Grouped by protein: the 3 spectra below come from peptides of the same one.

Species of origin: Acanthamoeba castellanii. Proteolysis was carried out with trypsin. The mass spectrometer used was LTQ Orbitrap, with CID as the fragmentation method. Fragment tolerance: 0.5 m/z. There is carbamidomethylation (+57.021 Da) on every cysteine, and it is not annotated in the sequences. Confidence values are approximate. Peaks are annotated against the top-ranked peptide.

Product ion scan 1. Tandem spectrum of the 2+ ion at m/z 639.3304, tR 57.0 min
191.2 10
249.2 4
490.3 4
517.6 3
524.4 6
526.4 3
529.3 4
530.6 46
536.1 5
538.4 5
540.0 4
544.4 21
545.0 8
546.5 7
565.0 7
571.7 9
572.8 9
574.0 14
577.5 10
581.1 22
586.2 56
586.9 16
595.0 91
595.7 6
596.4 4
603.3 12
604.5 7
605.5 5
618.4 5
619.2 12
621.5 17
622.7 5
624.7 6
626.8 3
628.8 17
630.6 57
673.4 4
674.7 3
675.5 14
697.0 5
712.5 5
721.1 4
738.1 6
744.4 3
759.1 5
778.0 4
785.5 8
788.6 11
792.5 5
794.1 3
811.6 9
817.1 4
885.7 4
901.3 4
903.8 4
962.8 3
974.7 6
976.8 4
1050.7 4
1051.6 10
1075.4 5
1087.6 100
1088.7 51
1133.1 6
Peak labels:
mz,ion
191.2,y2 +TA
675.5,y6
788.6,y7 +L
1050.7,y9 +FD
490.3,b4
603.3,b5 +L
811.6,b7 +AH
974.7,b8 +Y
1087.6,b9 +I
544.4,b9++
595.0,b10++ +T
885.7,y8-H2O
574.0,y10-H2O++
630.6,precursor-H2O++
1088.7,b9 isotope
Best match: LNFDLAHYITA
Est. probability: 0.99

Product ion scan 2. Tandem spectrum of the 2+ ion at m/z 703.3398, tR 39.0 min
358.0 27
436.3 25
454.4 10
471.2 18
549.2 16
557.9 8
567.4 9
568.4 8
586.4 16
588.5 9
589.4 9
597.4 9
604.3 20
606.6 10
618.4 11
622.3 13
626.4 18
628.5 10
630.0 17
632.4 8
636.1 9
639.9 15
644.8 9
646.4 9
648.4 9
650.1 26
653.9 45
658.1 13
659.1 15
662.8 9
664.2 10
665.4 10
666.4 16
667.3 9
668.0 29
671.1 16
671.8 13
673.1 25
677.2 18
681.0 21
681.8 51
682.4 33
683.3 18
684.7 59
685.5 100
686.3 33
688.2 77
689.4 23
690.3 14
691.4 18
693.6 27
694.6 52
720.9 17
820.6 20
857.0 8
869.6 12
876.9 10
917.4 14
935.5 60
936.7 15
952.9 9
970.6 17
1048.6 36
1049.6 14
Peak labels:
mz,ion
436.3,y3 +CTR
549.2,y4 +L
820.6,y7 +IGT
935.5,y8 +D
1048.6,y9 +I
358.0,b3 +NNE
471.2,b4 +I
586.4,b5 +D
970.6,b9
694.6,precursor-H2O++
936.7,y8 isotope
1049.6,y9 isotope
Best match: NNEIDIGTLCTR
Est. probability: 0.99

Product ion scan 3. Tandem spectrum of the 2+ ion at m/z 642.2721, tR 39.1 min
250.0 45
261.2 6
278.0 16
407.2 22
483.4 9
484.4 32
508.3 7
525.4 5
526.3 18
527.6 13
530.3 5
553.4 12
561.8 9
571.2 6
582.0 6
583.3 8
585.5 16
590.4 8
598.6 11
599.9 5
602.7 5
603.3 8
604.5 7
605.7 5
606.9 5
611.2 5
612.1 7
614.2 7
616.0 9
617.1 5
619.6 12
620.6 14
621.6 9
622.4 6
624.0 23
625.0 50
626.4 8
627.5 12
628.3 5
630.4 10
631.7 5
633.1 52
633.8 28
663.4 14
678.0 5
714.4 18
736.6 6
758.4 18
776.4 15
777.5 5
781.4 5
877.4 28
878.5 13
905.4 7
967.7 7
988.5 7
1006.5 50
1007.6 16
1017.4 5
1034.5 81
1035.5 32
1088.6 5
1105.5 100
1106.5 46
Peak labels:
mz,ion
250.0,y2 +AC
526.3,y4 +FE
663.4,y5 +H
776.4,y6 +L
877.4,y7 +T
1006.5,y8 +E
585.5,y9++ +Y
278.0,b2 +NY
407.2,b3 +E
758.4,b6 +TLH
905.4,b7 +F
1034.5,b8 +E
1105.5,b9 +A
553.4,b9++
988.5,y8-H2O
261.2,b2-NH3
603.3,b5-H2O
1017.4,b8-NH3
1088.6,b9-NH3
633.1,precursor-H2O++
777.5,y6 isotope
878.5,y7 isotope
1007.6,y8 isotope
1035.5,b8 isotope
1106.5,b9 isotope
Best match: NYETLHFEAC
Est. probability: 0.99

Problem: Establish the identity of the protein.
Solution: Zinc finger protein (ACA1_066080, L8GXW3).

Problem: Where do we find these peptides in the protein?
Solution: LNFDLAHYITA (44-54), NYETLHFEAC (150-159), NNEIDIGTLCTR (181-192).

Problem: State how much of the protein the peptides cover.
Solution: Sequence coverage: 33/485 residues, 7%.